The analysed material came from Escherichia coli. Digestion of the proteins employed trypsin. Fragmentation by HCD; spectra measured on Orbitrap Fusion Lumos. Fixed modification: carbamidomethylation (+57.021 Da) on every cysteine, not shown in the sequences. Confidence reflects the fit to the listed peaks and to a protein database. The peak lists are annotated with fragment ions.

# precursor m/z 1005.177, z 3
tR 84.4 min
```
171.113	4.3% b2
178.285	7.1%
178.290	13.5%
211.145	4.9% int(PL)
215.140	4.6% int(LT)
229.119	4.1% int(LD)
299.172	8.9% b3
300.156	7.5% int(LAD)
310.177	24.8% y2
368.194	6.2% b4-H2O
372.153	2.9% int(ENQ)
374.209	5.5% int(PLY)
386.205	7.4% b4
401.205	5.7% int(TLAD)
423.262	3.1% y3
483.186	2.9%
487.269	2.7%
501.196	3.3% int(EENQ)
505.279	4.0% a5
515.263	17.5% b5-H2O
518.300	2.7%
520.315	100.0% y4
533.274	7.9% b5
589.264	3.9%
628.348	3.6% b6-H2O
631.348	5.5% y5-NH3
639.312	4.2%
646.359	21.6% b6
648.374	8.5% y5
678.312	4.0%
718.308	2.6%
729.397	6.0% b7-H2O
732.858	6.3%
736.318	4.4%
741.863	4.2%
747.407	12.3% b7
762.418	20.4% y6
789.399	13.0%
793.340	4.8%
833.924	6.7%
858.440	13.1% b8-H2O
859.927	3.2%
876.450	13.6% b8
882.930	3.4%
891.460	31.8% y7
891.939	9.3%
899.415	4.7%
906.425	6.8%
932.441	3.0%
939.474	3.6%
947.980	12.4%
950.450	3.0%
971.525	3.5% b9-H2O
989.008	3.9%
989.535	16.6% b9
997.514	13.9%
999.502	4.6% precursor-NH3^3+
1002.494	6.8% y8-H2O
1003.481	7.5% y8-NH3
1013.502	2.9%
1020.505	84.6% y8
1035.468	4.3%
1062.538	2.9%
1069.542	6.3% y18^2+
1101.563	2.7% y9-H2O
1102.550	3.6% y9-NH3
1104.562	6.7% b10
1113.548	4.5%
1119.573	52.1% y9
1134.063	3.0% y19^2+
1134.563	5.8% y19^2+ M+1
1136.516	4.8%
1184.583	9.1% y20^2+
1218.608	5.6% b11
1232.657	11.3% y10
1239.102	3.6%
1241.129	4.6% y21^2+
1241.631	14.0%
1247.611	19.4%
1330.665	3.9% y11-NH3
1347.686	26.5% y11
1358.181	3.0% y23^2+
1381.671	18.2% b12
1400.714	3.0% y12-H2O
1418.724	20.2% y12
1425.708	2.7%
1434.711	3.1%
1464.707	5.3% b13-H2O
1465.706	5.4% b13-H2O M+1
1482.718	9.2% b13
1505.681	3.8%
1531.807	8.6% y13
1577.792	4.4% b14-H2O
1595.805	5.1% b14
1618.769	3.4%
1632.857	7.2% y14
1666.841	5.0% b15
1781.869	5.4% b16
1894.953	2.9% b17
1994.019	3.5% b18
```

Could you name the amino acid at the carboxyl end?
Lysine (K)

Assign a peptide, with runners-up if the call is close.
  AVQSFLTELDNYTLADLVEENQPLYK [confident, 99%]

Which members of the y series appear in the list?
y2, y3, y4, y5, y6, y7, y8, y9, y10, y11, y12, y13, y14, y18, y19, y20, y21 and y23.

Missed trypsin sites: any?
None were missed.